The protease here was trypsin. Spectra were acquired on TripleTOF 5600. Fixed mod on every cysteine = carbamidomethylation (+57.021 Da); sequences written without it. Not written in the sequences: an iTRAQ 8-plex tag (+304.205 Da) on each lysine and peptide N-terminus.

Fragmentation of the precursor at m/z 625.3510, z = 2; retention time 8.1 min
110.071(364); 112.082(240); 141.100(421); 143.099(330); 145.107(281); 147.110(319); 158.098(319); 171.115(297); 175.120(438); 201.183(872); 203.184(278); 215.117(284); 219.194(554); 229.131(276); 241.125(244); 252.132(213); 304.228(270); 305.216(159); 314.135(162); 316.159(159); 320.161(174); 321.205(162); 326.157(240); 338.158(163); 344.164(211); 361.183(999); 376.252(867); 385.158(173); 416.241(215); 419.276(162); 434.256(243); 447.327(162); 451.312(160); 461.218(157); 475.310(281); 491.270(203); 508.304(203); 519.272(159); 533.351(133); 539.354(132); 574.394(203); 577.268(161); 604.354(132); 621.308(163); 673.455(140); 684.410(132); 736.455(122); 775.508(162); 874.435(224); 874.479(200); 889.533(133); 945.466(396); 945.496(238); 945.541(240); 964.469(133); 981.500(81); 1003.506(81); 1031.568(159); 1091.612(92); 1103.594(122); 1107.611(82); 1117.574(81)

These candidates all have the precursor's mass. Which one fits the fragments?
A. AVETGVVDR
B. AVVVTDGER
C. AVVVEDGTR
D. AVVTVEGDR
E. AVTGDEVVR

Final answer: B, AVVVTDGER. Matching the b and y ions to the spectrum gives 5 for A, 9 for B, 7 for C, 5 for D and 4 for E.

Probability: 0.99
Annotated peaks: 175.120 is y1; 305.216 is intact tag; 361.183 is y3; 376.252 is b1; 447.327 is a2; 475.310 is b2; 574.394 is b3; 577.268 is y5; 673.455 is b4; 874.479 is y8; 889.533 is b6